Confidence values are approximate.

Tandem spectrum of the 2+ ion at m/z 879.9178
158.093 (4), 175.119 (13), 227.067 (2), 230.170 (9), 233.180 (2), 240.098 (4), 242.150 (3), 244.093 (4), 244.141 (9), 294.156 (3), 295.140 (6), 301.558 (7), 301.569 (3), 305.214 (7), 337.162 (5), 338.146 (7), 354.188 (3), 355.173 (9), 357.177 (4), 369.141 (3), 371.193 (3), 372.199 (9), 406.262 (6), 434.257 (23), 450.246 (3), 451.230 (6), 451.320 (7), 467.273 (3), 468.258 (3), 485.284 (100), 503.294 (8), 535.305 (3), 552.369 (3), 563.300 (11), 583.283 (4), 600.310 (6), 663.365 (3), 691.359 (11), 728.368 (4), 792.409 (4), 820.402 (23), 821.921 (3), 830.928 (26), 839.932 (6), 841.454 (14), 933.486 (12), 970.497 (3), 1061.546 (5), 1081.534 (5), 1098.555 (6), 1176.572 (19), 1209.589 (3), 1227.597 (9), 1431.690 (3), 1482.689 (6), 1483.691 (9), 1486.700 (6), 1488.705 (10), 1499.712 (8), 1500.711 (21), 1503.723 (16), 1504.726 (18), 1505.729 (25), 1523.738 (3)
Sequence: [TMTpro]-EEQELQDIQS[Phospho]R - 99%
Precursor error: +3.0 ppm
Share of listed intensity explained: 58%
Source protein: Neuronal membrane glycoprotein M6-b (Gpm6b, P35803)
Location: 309-319
Taxon: Mus musculus
Residues whose order the peaks leave open: I8-S10
Fragment assignments:
y(1)-17	158.093
y(1)	175.119
LQ internal	242.150
QD internal	244.093
y(2)-98	244.141
tag ion	305.214
LQD internal	357.177
QEL internal	371.193
y(3)-98	372.199
a(1)	406.262
b(1)	434.257
y(4)-98	485.284
a(2)	535.305
b(2)	563.300
y(5)-98	600.310
a(3)	663.365
b(3)	691.359
y(6)-98	728.368
a(4)	792.409
b(4)	820.402
parent-98(2+)	830.928
y(7)-98	841.454
b(5)	933.486
y(8)-98	970.497
b(6)	1061.546
y(9)-98	1098.555
b(7)	1176.572
y(10)-98	1227.597

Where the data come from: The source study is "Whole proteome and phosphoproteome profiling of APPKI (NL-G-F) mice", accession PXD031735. Sample: Mus musculus. Experimental condition: material: brain. Enzymatic digestion was performed using trypsin. Mass spectrometer Q Exactive HF, fragmentation HCD.